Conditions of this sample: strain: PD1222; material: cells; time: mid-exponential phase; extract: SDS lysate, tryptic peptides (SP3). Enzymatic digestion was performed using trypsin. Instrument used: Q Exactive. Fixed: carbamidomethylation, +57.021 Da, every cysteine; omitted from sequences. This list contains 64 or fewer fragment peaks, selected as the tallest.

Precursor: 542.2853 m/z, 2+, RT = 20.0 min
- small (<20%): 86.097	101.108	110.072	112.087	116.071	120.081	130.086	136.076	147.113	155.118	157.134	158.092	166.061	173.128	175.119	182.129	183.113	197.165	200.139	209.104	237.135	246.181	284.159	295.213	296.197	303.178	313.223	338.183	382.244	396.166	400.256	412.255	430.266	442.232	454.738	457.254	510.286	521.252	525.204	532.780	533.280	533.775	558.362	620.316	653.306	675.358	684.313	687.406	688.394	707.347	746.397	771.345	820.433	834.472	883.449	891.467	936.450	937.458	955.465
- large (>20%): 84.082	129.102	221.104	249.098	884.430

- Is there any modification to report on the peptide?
  Yes, this peptide has oxidation on M7.

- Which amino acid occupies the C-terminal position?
  Residue: arginine (R).

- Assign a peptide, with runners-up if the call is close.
  KALSYAM[Oxidation]QR (high, 99%)

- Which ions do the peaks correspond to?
  y1 (175.12), y2 (303.18), y4 (521.25), y5 (684.31), y6 (771.35), y7 (884.43), y8 (955.47), b2 (200.14), b3 (313.22), b4 (400.26), y1-NH3 (158.09), y4-CH4SO (457.25), y5-CH4SO (620.32), y6-CH4SO (707.35), y7-CH4SO (820.43), y8-CH4SO (891.47), y8-H2O (937.46), b2-H2O (182.13), b2-NH3 (183.11), b3-H2O (295.21), b3-NH3 (296.20), b4-H2O (382.24), a1 (101.11), parent-CH4SO²⁺ (510.29), parent-H2O²⁺ (533.28), parent-NH3²⁺ (533.78), immonium K-NH3 (84.08), immonium L/I (86.10), immonium R-NH3 (112.09), immonium Y (136.08)

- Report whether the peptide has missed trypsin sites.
  Yes; the enzyme missed 1, after K1.